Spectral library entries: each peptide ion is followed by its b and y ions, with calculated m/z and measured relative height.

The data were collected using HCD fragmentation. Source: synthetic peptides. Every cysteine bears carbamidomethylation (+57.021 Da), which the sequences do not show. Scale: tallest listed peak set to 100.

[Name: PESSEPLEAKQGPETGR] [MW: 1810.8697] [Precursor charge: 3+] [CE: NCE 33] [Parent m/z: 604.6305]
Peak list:
[227.103,79] <b_2>
[314.135,28] <b_3>
[333.188,20] <y_3>
[436.733,21] <y_8^2>
[472.251,27] <y_9^2>
[530.209,28] <b_5>
[559.283,19] <y_5>
[616.305,86] <y_6>
[641.841,91] <y_12^2>
[744.363,81] <y_7>
[749.878,16] <y_14^2>
[793.394,100] <y_15^2>
[857.916,68] <y_16^2>
[943.496,24] <y_9>
[1282.675,21] <y_12>
END

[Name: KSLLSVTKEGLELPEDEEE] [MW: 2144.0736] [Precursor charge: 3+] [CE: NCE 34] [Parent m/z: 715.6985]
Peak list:
[148.060,100] <y_1>
[216.134,5] <b_2>
[277.103,11] <y_2>
[329.218,7] <b_3>
[442.302,16] <b_4>
[529.334,6] <b_5>
[578.850,3] <b_11^2>
[628.403,14] <b_6>
[643.372,12] <b_12^2>
[699.914,19] <b_13^2>
[729.451,8] <b_7>
[747.268,12] <y_6>
[812.961,5] <b_15^2>
[870.475,19] <b_16^2>
[934.996,7] <b_17^2>
[986.588,3] <b_9>
[999.518,4] <b_18^2>
[1285.736,4] <b_12>
[1398.820,9] <b_13>
END

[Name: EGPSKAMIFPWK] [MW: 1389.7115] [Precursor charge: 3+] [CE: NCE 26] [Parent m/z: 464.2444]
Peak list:
[147.113,4] <y_1>
[187.071,2] <b_2>
[215.626,8] <y_3^2>
[289.160,13] <y_4^2>
[333.192,16] <y_2>
[345.702,2] <y_5^2>
[430.245,100] <y_3>
[481.244,11] <b_9^2>
[510.789,6] <y_8^2>
[554.305,6] <y_9^2>
[570.288,1] <b_6>
[577.313,63] <y_4>
[602.831,13] <y_10^2>
[631.342,8] <y_11^2>
[690.397,23] <y_5>
[701.329,4] <b_7>
[814.413,3] <b_8>
[821.438,4] <y_6>
[892.475,5] <y_7>
[1020.570,1] <y_8>
[1107.602,1] <y_9>
END

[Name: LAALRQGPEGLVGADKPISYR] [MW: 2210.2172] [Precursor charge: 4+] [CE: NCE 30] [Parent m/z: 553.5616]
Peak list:
[185.128,20] <b_2>
[256.166,4] <b_3>
[318.179,3] <y_5^2>
[338.182,1] <y_2>
[369.205,1] <y_10^3>
[382.227,6] <y_6^2>
[404.245,1] <b_8^2>
[425.214,3] <y_3>
[439.740,1] <y_7^2>
[475.259,2] <y_8^2>
[497.277,5] <b_10^2>
[501.272,1] <y_14^3>
[503.769,20] <y_9^2>
[520.279,1] <y_15^3>
[526.298,2] <b_16^3>
[538.298,1] <y_4>
[553.304,38] <y_10^2>
[553.819,21] <b_11^2>
[609.846,3] <y_11^2>
[614.999,8] <y_17^3>
[635.351,31] <y_5>
[638.356,10] <y_12^2>
[652.694,15] <y_18^3>
[676.373,100] <y_19^3>
[700.052,71] <y_20^3>
[702.878,3] <y_13^2>
[710.431,4] <b_7>
[751.404,3] <y_14^2>
[763.446,5] <y_6>
[779.915,2] <y_15^2>
[843.944,1] <y_16^2>
[878.473,4] <y_7>
[936.526,1] <b_9>
[949.510,2] <y_8>
[993.548,7] <b_10>
[1006.532,13] <y_9>
[1105.600,3] <y_10>
[1106.632,4] <b_11>
[1275.706,1] <y_12>
END

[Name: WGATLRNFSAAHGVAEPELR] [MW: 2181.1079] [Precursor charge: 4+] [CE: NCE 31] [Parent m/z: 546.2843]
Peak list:
[175.119,10] <y_1>
[244.108,5] <b_2>
[257.653,11] <y_4^2>
[288.203,37] <y_2>
[417.246,2] <y_3>
[504.267,27] <y_9^2>
[514.298,51] <y_4>
[529.277,2] <b_5>
[539.786,4] <y_10^2>
[551.953,5] <y_15^3>
[575.304,4] <y_11^2>
[589.648,4] <y_16^3>
[618.820,5] <y_12^2>
[623.331,11] <y_17^3>
[643.341,18] <y_5>
[647.010,15] <y_18^3>
[666.017,100] <y_19^3>
[685.342,7] <b_13^2>
[714.378,54] <y_6>
[770.394,5] <b_15^2>
[813.446,14] <y_7>
[870.468,50] <y_8>
[1007.527,4] <y_9>
END

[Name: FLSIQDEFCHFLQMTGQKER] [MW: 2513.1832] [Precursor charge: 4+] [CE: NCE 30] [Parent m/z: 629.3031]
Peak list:
[175.119,85] <y_1>
[261.160,80] <b_2>
[348.192,31] <b_3>
[604.284,15] <y_14^3>
[617.337,36] <y_5>
[685.312,56] <y_16^3>
[687.851,28] <y_11^2>
[718.384,36] <y_6>
[723.007,27] <y_17^3>
[752.018,56] <y_18^3>
[767.866,21] <y_12^2>
[841.401,43] <y_13^2>
[849.425,32] <y_7>
[905.922,35] <y_14^2>
[963.435,100] <y_15^2>
[977.483,20] <y_8>
[1027.465,60] <y_16^2>
END

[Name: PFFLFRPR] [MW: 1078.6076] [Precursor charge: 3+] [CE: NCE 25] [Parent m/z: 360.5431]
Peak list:
[175.119,2] <y_1>
[245.128,3] <b_2>
[272.172,3] <y_2>
[288.174,2] <y_4^2>
[344.716,5] <y_5^2>
[392.197,1] <b_3>
[418.250,45] <y_6^2>
[428.273,1] <y_3>
[491.785,100] <y_7^2>
[505.281,1] <b_4>
[575.341,3] <y_4>
[688.425,3] <y_5>
[808.450,1] <b_6>
[835.494,1] <y_6>
END

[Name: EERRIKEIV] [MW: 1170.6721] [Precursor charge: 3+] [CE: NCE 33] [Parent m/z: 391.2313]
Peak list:
[118.086,31] <y_1>
[231.170,2] <y_2>
[259.092,1] <b_2>
[286.151,7] <b_4^2>
[342.693,1] <b_5^2>
[406.741,47] <b_6^2>
[415.194,1] <b_3>
[471.262,100] <b_7^2>
[527.804,12] <b_8^2>
[571.295,1] <b_4>
[684.379,3] <b_5>
[812.474,1] <b_6>
[941.516,2] <b_7>
END

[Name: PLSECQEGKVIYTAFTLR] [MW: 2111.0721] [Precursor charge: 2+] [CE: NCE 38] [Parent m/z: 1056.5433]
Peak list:
[175.119,47] <y_1>
[211.144,49] <b_2>
[288.203,13] <y_2>
[298.176,39] <b_3>
[389.251,20] <y_3>
[427.219,28] <b_4>
[536.319,19] <y_4>
[587.249,10] <b_5>
[607.356,23] <y_5>
[708.404,39] <y_6>
[715.308,10] <b_6>
[843.438,10] <y_14^2>
[844.351,14] <b_7>
[871.467,87] <y_7>
[901.372,8] <b_8>
[907.959,4] <y_15^2>
[951.475,6] <y_16^2>
[984.551,100] <y_8>
[1029.467,12] <b_9>
[1083.620,100] <y_9>
[1128.535,8] <b_10>
[1211.715,24] <y_10>
[1241.620,4] <b_11>
[1268.736,93] <y_11>
[1397.779,48] <y_12>
[1525.837,18] <y_13>
[1685.868,9] <y_14>
END

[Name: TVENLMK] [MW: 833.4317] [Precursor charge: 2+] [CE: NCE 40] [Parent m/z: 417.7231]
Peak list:
[147.113,100] <y_1>
[201.123,51] <b_2>
[278.153,42] <y_2>
[391.237,17] <y_3>
[634.323,25] <y_5>
END

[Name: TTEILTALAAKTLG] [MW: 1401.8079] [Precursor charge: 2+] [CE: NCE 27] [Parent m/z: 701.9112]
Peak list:
[189.123,37] <y_2>
[203.103,45] <b_2>
[290.171,15] <y_3>
[332.145,100] <b_3>
[418.266,49] <y_4>
[445.229,86] <b_4>
[479.800,1] <y_10^2>
[489.303,55] <y_5>
[557.329,12] <b_11^2>
[558.313,33] <b_5>
[560.340,74] <y_6>
[607.853,26] <b_12^2>
[659.361,14] <b_6>
[664.395,4] <b_13^2>
[673.424,64] <y_7>
[730.398,21] <b_7>
[744.461,53] <y_8>
[843.482,15] <b_8>
[845.509,93] <y_9>
[914.519,15] <b_9>
[958.593,62] <y_10>
[985.556,15] <b_10>
[1071.677,17] <y_11>
[1113.651,6] <b_11>
[1200.720,15] <y_12>
[1214.699,50] <b_12>
END

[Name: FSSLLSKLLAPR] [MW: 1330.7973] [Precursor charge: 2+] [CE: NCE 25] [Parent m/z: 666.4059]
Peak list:
[175.119,6] <y_1>
[235.108,9] <b_2>
[272.172,27] <y_2>
[322.140,11] <b_3>
[343.209,44] <y_3>
[392.756,2] <y_7^2>
[435.224,16] <b_4>
[449.298,5] <y_8^2>
[456.293,24] <y_4>
[505.840,18] <y_9^2>
[548.308,16] <b_5>
[549.356,54] <y_10^2>
[569.377,44] <y_5>
[592.872,32] <y_11^2>
[635.340,4] <b_6>
[697.472,30] <y_6>
[763.435,7] <b_7>
[784.504,100] <y_7>
[876.519,15] <b_8>
[897.588,49] <y_8>
[989.603,24] <b_9>
[1010.672,6] <y_9>
[1060.640,19] <b_10>
[1097.704,13] <y_10>
[1157.693,3] <b_11>
[1184.736,2] <y_11>
END

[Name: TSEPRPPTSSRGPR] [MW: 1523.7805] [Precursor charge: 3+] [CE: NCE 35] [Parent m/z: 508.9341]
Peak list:
[175.119,20] <y_1>
[189.087,49] <b_2>
[272.172,8] <y_2>
[286.667,8] <y_5^2>
[329.193,19] <y_3>
[429.233,11] <y_8^2>
[477.759,100] <y_9^2>
[555.810,6] <y_10^2>
[571.283,9] <b_5>
[598.805,11] <b_11^2>
[604.336,57] <y_11^2>
[627.315,8] <b_12^2>
[668.858,24] <y_12^2>
[675.842,16] <b_13^2>
[712.374,30] <y_13^2>
END

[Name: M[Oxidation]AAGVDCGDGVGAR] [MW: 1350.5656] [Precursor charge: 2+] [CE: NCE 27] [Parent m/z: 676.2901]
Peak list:
[175.119,5] <y_1>
[219.080,68] <b_2>
[290.117,41] <b_3>
[303.178,19] <y_3>
[347.138,15] <b_4>
[402.246,3] <y_4>
[446.207,20] <b_5>
[459.267,23] <y_5>
[531.735,3] <y_11^2>
[561.234,7] <b_6>
[567.254,18] <y_12^2>
[574.294,5] <y_6>
[631.316,20] <y_7>
[791.346,33] <y_8>
[893.313,3] <b_9>
[906.373,100] <y_9>
[1005.442,22] <y_10>
[1049.403,3] <b_11>
[1062.463,96] <y_11>
[1133.500,58] <y_12>
[1204.537,8] <y_13>
END